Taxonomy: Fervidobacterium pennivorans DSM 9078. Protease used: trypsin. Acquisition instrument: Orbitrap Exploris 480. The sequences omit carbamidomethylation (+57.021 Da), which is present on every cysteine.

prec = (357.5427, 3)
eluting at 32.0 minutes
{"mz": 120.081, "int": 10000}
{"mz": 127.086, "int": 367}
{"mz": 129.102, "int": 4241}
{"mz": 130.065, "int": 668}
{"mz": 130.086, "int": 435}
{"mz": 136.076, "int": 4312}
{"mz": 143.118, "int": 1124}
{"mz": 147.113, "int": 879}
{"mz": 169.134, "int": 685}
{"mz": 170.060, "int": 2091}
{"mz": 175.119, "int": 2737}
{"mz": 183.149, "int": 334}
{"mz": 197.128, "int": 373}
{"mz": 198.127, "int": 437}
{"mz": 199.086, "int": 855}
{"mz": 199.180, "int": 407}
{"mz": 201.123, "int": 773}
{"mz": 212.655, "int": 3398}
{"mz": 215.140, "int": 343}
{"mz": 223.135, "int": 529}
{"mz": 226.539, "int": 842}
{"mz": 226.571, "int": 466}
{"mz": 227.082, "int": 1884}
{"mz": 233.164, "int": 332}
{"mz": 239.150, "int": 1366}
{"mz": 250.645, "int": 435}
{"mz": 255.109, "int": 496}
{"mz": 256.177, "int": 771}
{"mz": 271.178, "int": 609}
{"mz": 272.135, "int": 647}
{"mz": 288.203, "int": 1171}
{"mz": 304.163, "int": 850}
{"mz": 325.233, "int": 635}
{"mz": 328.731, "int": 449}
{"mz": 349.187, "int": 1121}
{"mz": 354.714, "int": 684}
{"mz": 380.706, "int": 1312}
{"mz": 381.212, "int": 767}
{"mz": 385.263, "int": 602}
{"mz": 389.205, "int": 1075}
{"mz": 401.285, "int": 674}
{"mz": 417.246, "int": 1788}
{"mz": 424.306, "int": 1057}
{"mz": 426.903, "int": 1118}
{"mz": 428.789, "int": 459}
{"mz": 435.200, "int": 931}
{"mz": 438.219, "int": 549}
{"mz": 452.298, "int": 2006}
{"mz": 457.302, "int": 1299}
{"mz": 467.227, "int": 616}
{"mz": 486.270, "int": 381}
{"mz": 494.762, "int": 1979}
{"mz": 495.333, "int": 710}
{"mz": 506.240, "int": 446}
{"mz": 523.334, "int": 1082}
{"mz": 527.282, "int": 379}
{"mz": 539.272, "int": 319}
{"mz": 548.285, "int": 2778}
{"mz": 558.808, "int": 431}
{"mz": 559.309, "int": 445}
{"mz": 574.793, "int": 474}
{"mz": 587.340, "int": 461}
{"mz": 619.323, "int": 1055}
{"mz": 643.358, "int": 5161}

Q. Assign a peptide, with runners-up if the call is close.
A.
* VRPVAMERL, confident, 99%

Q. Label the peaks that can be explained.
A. 120.081 is b2-NH3^2, 239.150 is b2-NH3, 256.177 is b2, 271.178 is y2-NH3, 288.203 is y2, 325.233 is a3, 417.246 is y3, 424.306 is a4, 452.298 is b4, 523.334 is b5, 548.285 is y4, 619.323 is y5

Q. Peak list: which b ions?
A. b2, b4 and b5.

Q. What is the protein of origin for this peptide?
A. ABC-type maltose transport systems, permease component (Ferpe_0982, H9UC49), residues 518 to 526.

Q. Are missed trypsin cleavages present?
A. Yes: after R8 (1 in all).

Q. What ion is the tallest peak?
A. The peak at m/z 120.081 is assigned to b2-NH3^2, which represents the first 2 residues (VR), charge 2+ after loss of ammonia.